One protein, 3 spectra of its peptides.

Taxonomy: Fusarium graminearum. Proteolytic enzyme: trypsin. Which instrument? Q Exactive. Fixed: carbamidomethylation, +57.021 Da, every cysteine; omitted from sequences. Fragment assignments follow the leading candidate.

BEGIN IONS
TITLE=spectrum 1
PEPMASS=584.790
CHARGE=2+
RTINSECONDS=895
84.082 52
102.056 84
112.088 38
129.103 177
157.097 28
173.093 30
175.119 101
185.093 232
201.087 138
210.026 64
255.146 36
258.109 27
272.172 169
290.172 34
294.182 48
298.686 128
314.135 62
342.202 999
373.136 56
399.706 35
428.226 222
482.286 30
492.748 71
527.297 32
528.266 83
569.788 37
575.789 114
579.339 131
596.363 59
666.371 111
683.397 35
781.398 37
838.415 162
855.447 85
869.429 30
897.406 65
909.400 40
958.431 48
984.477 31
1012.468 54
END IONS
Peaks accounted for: y6^2+ 342.20, b2 185.09, y8^2+ 428.23, y2 272.17, y8-17 838.42, int AE 201.09, y5-17 579.34, y5^2+ 298.69, p-18^2+ 575.79, y6-17 666.37, y1 175.12, y8 855.45, imm. E 102.06, y10^2+ 528.27, y9^2+ 492.75, b9 897.41, b3 314.14, y5 596.36, int AEGD 373.14, imm. R-17 112.09, y7-17 781.40, y2-17 255.15, y6 683.40, y5-17^2+ 290.17, y4-17 482.29, int AE-28 173.09, a2 157.10, int AEG 258.11
ID: [Acetyl]-AAEGDSPARPR (99%)

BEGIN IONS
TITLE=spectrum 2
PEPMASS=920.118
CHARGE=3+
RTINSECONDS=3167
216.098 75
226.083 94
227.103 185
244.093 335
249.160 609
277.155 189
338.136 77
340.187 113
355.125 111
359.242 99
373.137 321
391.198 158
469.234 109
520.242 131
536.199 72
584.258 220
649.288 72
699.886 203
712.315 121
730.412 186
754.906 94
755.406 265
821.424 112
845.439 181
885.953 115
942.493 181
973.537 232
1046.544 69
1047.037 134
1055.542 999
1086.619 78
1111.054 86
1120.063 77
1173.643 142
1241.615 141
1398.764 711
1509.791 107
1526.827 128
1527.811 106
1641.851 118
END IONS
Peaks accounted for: y18^2+ 1055.54, y12 1398.76, a2 249.16, int NE 244.09, int NEE 373.14, y13-17^2+ 755.41, y8 973.54, int PELED 584.26, y12^2+ 699.89, b2 277.16, y6 730.41, int EP 227.10, y7 845.44, y16^2+ 942.49, b3 391.20, y10 1173.64, y21^2+ 1241.62, y18-17^2+ 1047.04, b4 520.24, y13 1526.83, int PELEDQ 712.32, y14 1641.85, y15^2+ 885.95, int PEL 340.19, y14^2+ 821.42, int NEE-18 355.13, int EPEL 469.23, y13-17 1509.79, y3 359.24, int NE-18 226.08, y13-18^2+ 754.91, y19-18^2+ 1111.05, y9 1086.62, y19^2+ 1120.06, int QS 216.10, b5 649.29, y18-18^2+ 1046.54
ID: YINEEPELEDQPQSIKDELEALR (99%)

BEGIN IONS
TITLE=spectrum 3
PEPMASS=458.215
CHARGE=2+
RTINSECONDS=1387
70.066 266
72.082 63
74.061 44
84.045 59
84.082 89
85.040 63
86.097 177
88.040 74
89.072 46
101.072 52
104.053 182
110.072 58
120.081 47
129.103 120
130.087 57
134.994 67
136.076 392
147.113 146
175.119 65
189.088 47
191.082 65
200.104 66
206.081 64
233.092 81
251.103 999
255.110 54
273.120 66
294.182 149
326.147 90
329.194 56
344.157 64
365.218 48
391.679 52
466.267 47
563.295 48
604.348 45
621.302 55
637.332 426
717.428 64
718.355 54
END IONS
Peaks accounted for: a2 251.10, y6 637.33, imm. Y 136.08, y2 294.18, y1 147.11, y1-18 129.10, imm. K-17 84.08, a1 88.04, int GNT 273.12, int GNTA 344.16, y1-17 130.09, int GNT-18 255.11, y3 365.22, imm. F 120.08, y4 466.27, imm. T 74.06
ID: DYGNTAFK (99%)

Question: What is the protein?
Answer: Peptidyl-prolyl cis-trans isomerase D (CPR6, Q4HXF6, Gibberella zeae).

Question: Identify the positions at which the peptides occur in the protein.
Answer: AAEGDSPARPR (2-12), DYGNTAFK (224-231), YINEEPELEDQPQSIKDELEALR (248-270).

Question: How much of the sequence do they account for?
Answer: A total of 42 of 372 residues (11%).